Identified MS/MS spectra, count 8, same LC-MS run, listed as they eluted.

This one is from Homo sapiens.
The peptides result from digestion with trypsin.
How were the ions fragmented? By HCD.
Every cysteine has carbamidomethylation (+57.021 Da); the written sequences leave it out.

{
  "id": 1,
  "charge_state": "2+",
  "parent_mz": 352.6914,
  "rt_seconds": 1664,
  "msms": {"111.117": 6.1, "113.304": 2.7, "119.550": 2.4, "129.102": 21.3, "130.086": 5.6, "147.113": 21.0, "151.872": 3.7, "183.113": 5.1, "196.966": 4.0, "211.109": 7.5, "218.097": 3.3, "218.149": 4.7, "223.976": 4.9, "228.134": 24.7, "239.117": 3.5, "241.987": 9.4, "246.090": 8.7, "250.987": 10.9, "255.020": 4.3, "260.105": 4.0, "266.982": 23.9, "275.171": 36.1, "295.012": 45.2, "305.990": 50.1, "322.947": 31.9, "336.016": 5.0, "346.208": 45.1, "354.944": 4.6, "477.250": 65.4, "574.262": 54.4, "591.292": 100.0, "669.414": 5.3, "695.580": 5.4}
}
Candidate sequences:
- INMAGAK (confidence 98%)
Cleavages seen: 6 of 6
Fragment matches: 591.29: y6; 477.25: y5; 574.26: y6-NH3; 346.21: y4; 275.17: y3; 228.13: b2; 129.10: y1-H2O; 147.11: y1; 246.09: internal NM; 211.11: b2-NH3; 130.09: y1-NH3; 218.15: y2; 260.11: internal MAG; 218.10: internal NM-CO

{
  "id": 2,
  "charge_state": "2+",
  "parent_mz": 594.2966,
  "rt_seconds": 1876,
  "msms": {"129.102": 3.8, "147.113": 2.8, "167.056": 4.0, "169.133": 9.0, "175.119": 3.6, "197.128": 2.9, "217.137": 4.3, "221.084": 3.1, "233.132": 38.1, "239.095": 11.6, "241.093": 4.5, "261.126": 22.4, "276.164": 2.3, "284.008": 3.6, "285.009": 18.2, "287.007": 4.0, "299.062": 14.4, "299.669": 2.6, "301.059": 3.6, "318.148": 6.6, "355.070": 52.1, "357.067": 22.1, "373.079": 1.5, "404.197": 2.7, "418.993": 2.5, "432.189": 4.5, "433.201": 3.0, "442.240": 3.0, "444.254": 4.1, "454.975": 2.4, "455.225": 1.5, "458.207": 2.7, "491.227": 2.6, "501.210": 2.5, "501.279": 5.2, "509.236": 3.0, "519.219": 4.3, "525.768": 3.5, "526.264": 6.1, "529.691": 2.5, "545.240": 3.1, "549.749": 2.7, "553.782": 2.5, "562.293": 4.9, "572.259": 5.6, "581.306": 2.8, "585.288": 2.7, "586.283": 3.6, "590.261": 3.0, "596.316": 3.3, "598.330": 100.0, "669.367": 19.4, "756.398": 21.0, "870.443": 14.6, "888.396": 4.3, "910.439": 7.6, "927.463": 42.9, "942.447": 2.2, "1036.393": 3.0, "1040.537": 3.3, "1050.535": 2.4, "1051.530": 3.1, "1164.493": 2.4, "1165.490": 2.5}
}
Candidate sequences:
- M[Oxidation]LGNSAPGPATR (confidence 99%)
Cleavages seen: 10 of 11
Protein: Cyclin-A2 (CCNA2, P20248)
Fragment matches: 598.33: y6; 927.46: y10; 233.13: a2; 261.13: b2; 756.40: y8; 669.37: y7; 870.44: y9; 910.44: y10-NH3; 318.15: b3; 526.26: b6-CH4SO; 572.26: b6-H2O; 501.28: y5; 562.29: precursor-CH4SO 2+; 432.19: b4; 519.22: b5; 444.25: y4; 175.12: y1; 1040.54: y11; 590.26: b6; 197.13: b2-CH4SO; 581.31: y6-NH3; 404.20: a4; 585.29: precursor-H2O 2+; 299.67: y6 2+; 491.23: a5; 501.21: b5-H2O; 276.16: y2; 455.23: y10-H2O 2+

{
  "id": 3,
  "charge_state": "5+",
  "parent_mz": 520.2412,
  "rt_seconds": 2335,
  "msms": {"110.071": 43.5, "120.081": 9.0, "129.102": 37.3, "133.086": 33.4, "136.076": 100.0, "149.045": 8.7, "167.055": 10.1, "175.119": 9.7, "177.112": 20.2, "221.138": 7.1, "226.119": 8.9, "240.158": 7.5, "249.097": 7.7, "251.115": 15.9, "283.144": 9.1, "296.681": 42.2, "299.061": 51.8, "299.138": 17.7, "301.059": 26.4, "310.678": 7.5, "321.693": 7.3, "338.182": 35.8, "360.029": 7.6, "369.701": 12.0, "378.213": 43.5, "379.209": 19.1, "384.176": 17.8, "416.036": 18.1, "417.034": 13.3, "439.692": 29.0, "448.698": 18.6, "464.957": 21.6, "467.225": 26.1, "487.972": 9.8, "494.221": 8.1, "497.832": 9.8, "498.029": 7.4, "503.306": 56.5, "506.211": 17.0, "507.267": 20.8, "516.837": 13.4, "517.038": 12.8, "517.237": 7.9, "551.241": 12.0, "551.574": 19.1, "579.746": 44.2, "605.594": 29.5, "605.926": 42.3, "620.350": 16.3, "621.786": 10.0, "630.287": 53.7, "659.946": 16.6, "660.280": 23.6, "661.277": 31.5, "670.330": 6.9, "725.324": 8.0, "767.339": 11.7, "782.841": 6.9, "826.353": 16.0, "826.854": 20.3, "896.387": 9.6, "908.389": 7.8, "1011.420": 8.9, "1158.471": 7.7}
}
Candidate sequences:
- [Acetyl]-AHKQIYYSDKYFDEHYEYR (confidence 99%)
Cleavages seen: 17 of 18
Protein: Cyclin-dependent kinases regulatory subunit 2 (CKS2, P33552)
Fragment matches: 136.08: imm Y; 630.29: y4; 579.75: y8 2+; 110.07: imm H; 605.93: y13 3+ iso1; 338.18: y2; 661.28: y9 2+; 605.59: y13 3+; 439.69: y6-H2O 2+; 467.23: y3; 660.28: y14 3+ iso1; 507.27: b4; 826.85: y12 2+ iso1; 379.21: b3; 551.57: y12 3+ iso1; 448.70: y6 2+; 384.18: y5 2+; 506.21: y7 2+; 659.95: y14 3+; 620.35: b5; 826.35: y12 2+; 251.12: b2; 516.84: precursor-NH3 5+; 517.04: precursor-NH3 5+ iso1; 551.24: y12 3+; 767.34: y5; 175.12: y1; 896.39: y6; 120.08: imm F; 1011.42: y7; 494.22: internal YSDK; 725.32: y10 2+; 517.24: precursor-NH3 5+ iso2; 1158.47: y8; 310.68: b5 2+; 782.84: y11 2+

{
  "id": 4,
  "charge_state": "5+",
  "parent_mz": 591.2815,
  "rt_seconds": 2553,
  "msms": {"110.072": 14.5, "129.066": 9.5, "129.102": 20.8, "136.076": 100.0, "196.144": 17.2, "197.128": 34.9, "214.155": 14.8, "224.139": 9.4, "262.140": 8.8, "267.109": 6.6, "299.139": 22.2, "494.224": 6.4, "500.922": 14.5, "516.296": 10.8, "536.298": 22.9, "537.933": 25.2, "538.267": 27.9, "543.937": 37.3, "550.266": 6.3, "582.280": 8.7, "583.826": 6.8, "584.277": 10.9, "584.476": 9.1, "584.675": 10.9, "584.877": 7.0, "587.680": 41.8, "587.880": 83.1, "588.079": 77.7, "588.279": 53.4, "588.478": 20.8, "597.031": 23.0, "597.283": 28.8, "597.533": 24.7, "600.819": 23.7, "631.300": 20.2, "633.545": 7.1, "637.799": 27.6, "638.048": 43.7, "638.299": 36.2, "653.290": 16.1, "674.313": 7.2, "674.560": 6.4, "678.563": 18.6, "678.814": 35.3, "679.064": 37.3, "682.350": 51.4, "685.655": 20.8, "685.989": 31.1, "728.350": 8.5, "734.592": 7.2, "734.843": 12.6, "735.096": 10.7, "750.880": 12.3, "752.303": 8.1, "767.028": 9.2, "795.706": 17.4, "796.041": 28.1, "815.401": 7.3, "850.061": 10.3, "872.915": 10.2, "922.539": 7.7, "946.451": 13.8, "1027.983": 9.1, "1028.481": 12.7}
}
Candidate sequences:
- QIYYSDKYFDEHYEYRHVMLPR (confidence 99%)
Cleavages seen: 12 of 21
Protein: Cyclin-dependent kinases regulatory subunit 2 (CKS2, P33552)
Fragment matches: 136.08: imm Y; 587.88: precursor-NH3 5+; 588.08: precursor-NH3 5+ iso1; 588.28: precursor-NH3 5+ iso2; 682.35: y10 2+; 587.68: precursor-H2O 5+; 543.94: y12 3+; 685.99: y15 3+ iso1; 796.04: y18 3+ iso1; 600.82: y9 2+; 536.30: y8 2+; 588.48: precursor-NH3 5+ iso3; 685.66: y15 3+; 631.30: y14 3+; 795.71: y18 3+; 653.29: b10-H2O 2+; 214.16: a2; 500.92: y11 3+; 110.07: imm H; 946.45: y14 2+; 1028.48: y15 2+ iso1; 750.88: y11 2+; 516.30: y4; 850.06: y19 3+; 872.92: y13 2+; 224.14: b2-H2O; 1027.98: y15 2+; 582.28: y13 3+; 728.35: y16 3+; 815.40: y12 2+; 267.11: internal EH; 494.22: internal YSDK; 550.27: b4-H2O

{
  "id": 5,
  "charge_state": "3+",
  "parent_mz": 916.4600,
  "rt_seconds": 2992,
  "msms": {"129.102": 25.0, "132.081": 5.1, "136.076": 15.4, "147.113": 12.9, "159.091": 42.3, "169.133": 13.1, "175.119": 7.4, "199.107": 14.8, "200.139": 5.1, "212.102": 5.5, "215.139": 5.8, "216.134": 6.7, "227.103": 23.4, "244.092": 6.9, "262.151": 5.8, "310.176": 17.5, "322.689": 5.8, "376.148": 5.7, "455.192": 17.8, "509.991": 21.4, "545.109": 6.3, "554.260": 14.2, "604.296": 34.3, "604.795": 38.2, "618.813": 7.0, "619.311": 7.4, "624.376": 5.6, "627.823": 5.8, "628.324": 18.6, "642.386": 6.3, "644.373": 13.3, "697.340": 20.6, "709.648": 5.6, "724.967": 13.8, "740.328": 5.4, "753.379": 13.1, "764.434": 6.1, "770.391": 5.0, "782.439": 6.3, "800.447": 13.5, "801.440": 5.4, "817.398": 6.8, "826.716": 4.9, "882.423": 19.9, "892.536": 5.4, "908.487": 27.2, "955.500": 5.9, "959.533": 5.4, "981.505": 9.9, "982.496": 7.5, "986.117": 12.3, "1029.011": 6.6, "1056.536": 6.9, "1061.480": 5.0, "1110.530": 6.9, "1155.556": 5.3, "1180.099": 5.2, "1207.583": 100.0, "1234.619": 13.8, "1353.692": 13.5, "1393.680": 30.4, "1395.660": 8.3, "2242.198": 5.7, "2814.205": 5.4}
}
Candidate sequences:
- [Acetyl]-IFRALGTPNNEVWPEVESLQDYK (confidence 90%)
Cleavages seen: 8 of 22
Protein: Cyclin-dependent kinase 1 (CDK1, P06493)
Fragment matches: 1207.58: y10; 159.09: imm W; 604.80: y10 2+ iso1; 604.30: y10 2+; 1393.68: y11; 129.10: y1-H2O; 227.10: internal PE; 697.34: y11 2+; 882.42: y7; 628.32: b11 2+; 455.19: internal PNNE; 310.18: y2; 136.08: imm Y; 199.11: internal TP; 554.26: internal PNNEV; 753.38: y6; 147.11: y1; 1110.53: y9; 244.09: internal NE; 212.10: internal PN

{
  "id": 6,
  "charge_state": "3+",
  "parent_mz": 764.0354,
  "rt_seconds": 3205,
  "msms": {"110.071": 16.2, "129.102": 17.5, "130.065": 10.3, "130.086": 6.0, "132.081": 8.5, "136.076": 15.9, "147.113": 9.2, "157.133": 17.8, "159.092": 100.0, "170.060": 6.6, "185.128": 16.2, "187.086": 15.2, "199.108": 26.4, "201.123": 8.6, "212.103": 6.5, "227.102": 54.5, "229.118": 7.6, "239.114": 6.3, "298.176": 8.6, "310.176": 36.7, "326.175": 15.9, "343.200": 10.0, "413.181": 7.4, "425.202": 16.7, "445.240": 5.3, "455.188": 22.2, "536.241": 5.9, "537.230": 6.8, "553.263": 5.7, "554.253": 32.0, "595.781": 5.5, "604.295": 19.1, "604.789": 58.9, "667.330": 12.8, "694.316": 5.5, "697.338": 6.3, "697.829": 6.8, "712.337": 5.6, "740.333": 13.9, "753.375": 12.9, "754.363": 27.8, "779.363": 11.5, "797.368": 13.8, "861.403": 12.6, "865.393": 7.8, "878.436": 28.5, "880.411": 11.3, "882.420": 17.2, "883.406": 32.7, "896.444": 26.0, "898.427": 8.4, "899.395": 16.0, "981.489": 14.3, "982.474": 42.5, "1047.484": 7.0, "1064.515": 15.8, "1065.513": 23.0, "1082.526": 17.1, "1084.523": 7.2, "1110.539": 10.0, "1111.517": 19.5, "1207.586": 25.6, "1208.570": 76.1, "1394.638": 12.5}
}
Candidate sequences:
- ALGTPNNEVWPEVESLQ[Deamidated]DYK (confidence 99%)
Cleavages seen: 13 of 19
Protein: Cyclin-dependent kinase 1 (CDK1, P06493)
Fragment matches: 159.09: imm W; 1208.57: y10; 604.79: y10 2+; 227.10: internal PE; 982.47: y8; 310.18: y2; 883.41: y7; 554.25: y4; 878.44: b9-H2O; 754.36: y6; 199.11: internal TP; 896.44: b9; 1065.51: b10-NH3; 455.19: internal PNNE; 1111.52: y9; 157.13: a2; 129.10: y1-H2O; 1082.53: b10; 425.20: y3; 185.13: b2; 136.08: imm Y; 1064.52: b10-H2O; 740.33: internal PNNEVW; 667.33: y5; 1394.64: y11; 779.36: b8-H2O; 343.20: b4; 147.11: y1; 201.12: internal SL; 865.39: y7-H2O; 229.12: internal EV; 413.18: internal WPE; 697.83: y11 2+; 212.10: internal PN; 130.09: y1-NH3; 536.24: y4-H2O; 595.78: y10-H2O 2+

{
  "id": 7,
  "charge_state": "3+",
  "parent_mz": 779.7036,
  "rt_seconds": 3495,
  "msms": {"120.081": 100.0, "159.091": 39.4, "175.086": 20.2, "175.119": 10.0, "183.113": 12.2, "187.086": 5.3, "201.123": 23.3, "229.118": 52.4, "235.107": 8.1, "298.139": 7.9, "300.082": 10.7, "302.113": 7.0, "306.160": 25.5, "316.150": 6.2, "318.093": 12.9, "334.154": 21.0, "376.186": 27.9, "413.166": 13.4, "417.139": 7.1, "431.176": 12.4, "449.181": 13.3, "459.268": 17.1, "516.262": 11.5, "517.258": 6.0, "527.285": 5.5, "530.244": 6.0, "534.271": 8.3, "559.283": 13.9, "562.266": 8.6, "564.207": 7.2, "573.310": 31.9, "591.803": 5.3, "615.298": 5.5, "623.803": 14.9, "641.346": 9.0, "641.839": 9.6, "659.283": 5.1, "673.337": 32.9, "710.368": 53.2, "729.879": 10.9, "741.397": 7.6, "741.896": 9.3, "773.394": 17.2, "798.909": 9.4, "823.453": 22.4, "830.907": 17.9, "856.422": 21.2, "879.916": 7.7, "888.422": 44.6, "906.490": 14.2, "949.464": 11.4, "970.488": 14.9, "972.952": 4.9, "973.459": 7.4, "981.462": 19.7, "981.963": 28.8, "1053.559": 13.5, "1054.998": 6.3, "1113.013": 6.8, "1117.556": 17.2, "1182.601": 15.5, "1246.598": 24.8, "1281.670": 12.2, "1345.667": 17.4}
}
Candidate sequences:
- LDFWDDSIVEFM[Oxidation]IHNGNLR (confidence 99%)
Cleavages seen: 15 of 18
Protein: Arf-GAP with dual PH domain-containing protein 2 (ADAP2, Q9NPF8)
Fragment matches: 120.08: imm F; 710.37: y6; 229.12: b2; 888.42: y15 2+; 159.09: imm W; 673.34: y11 2+; 573.31: y5; 981.96: y16 2+ iso1; 376.19: b3; 306.16: internal FW-CO; 1246.60: y10; 201.12: a2; 823.45: y7; 856.42: y15-CH4SO 2+; 334.15: internal FW; 981.46: y16 2+; 830.91: y14 2+; 1345.67: y11; 1117.56: y9; 773.39: y13 2+; 459.27: y4; 1182.60: y10-CH4SO; 623.80: y10 2+; 970.49: y8; 906.49: y8-CH4SO; 559.28: y9 2+; 1053.56: y9-CH4SO; 449.18: internal DFW; 318.09: internal DDS; 431.18: internal DDSI; 1281.67: y11-CH4SO; 949.46: y16-CH4SO 2+; 729.88: y12 2+; 300.08: internal DDS-H2O; 175.12: y1; 798.91: y14-CH4SO 2+; 741.90: y13-CH4SO 2+ iso1; 562.27: b4; 534.27: a4; 298.14: internal DSI-H2O; 879.92: y15-NH3 2+; 741.40: y13-CH4SO 2+; 973.46: y16-NH3 2+ iso1; 564.21: internal DFWD; 417.14: internal WDD; 302.11: internal WD; 1055.00: y17 2+; 316.15: internal DSI; 527.29: y9-CH4SO 2+; 591.80: y10-CH4SO 2+; 659.28: b5-H2O; 972.95: y16-NH3 2+

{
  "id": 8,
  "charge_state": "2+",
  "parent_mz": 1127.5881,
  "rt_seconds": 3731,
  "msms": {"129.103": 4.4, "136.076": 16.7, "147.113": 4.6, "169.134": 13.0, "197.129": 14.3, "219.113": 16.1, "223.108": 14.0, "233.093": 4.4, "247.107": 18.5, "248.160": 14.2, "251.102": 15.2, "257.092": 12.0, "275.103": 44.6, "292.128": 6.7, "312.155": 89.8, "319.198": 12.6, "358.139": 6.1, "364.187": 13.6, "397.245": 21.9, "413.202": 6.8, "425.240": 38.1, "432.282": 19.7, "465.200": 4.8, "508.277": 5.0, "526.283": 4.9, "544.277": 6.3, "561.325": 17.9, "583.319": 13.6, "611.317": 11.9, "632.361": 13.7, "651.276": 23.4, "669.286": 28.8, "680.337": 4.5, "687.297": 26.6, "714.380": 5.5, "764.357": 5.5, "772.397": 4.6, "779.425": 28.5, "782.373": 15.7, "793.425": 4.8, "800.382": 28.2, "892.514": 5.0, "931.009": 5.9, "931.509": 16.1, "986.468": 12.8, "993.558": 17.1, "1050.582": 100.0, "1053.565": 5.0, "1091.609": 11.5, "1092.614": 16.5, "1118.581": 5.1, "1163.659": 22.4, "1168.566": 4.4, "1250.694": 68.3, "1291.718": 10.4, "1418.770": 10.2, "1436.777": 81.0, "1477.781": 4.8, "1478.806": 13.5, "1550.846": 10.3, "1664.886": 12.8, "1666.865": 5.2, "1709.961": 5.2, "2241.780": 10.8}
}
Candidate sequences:
- [Acetyl]-YSTPVDIWSIGTIFAELATK (confidence 99%)
Cleavages seen: 15 of 19
Protein: Cyclin-dependent kinase 1 (CDK1, P06493)
Fragment matches: 1050.58: y10; 312.16: internal PVD; 1436.78: y13; 1250.69: y12; 275.10: b2-H2O; 425.24: internal PVDI; 779.43: y7; 800.38: b7-H2O; 687.30: b6-H2O; 1163.66: y11; 432.28: y4; 561.33: y5; 993.56: y9; 136.08: imm Y; 219.11: internal FA; 197.13: internal PV; 248.16: y2; 632.36: y6; 169.13: internal PV-CO; 986.47: b8-H2O; 1664.89: y15; 319.20: y3; 611.32: internal PVDIW; 1418.77: y13-H2O; 413.20: internal TPVD; 931.01: y17 2+; 1118.58: precursor-H2O 2+; 892.51: y8; 147.11: y1; 129.10: y1-H2O